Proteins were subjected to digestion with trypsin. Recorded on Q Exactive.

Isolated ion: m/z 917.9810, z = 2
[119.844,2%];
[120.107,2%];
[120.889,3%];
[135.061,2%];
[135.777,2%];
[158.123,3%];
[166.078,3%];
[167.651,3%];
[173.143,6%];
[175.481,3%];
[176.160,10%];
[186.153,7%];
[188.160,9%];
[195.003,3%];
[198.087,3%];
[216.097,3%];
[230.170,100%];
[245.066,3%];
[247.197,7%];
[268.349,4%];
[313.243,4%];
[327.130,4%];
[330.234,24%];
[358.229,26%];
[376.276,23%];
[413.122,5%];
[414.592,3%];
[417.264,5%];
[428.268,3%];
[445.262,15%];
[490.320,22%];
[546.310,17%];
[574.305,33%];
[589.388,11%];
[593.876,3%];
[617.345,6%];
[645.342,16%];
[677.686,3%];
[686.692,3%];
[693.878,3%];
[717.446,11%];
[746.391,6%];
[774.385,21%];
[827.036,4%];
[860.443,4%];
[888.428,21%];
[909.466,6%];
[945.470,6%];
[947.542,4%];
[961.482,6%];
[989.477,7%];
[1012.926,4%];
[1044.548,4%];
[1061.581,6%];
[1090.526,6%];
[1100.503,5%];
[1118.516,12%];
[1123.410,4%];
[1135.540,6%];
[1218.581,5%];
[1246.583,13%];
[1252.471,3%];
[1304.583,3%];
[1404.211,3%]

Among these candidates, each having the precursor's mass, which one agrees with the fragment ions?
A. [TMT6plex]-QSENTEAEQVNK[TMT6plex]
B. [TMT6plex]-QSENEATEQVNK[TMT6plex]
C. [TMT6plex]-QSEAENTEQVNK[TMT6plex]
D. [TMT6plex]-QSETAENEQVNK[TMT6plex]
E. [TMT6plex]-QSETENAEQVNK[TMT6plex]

Chosen: C ([TMT6plex]-QSEAENTEQVNK[TMT6plex]). Ion types: b and y; matched: 10 for A, 12 for B, 15 for C, 11 for D and 10 for E.

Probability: 99%
Assigned peaks:
y1: 376.276
y2: 490.320
y3: 589.388
y4: 717.446
y6: 947.542
y7: 1061.581
b1: 358.229
b2: 445.262
b3: 574.305
b4: 645.342
b5: 774.385
b6: 888.428
b7: 989.477
b8: 1118.516
b9: 1246.583
y7-17: 1044.548
b8-18: 1100.503
a1: 330.234
a2: 417.264
a3: 546.310
a4: 617.345
a5: 746.391
a7: 961.482
a8: 1090.526
a9: 1218.581
p-17^2: 909.466
internal NT-18: 198.087
internal NT: 216.097
whole tag: 230.170